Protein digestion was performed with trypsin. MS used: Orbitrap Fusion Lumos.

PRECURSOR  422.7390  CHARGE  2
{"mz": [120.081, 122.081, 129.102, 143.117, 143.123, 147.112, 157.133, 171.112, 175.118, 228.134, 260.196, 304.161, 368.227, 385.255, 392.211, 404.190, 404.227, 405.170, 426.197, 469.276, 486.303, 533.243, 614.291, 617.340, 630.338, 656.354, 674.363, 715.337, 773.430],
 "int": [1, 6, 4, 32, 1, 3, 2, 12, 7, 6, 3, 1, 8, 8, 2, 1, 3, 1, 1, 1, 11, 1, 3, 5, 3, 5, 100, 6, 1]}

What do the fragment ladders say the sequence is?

At charge 2+, a precursor m/z of 422.7390 gives a neutral mass of 843.463 Da.

y series read C-terminus first; origin at water plus a proton (19.018):
y1 175.118: +156.100 = R
y3 385.255: +210.137 = a gap consistent with L/I + P
y4 486.303: +101.048 = T
y5 617.340: +131.037 = M
y6 674.363: +57.023 = G
y7 773.430: +99.067 = V
MH+ - last y ion: 71.04 = A

b ions read from the N-terminal end; the starting point is a proton (1.007):
b2 171.112: +170.105 = a gap consistent with A + V, or G + L/I
b3 228.134: +57.022 = G

Sequence with mass gaps: AVGMT(210.137 Da)R.

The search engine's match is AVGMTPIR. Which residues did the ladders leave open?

- PI: calculated 210.137, observed 210.137
Whole peptide: calculated 843.464 Da, measured 843.463.

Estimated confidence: 0.99
Peak annotations: {"a2+": 143.117, "b2+": 171.112, "y1+": 175.118, "b3+": 228.134, "y3-NH3+": 368.227, "y3+": 385.255, "y4-NH3+": 469.276, "y4+": 486.303, "y5+": 617.340, "y6-H2O+": 656.354, "y6+": 674.363, "y7+": 773.430}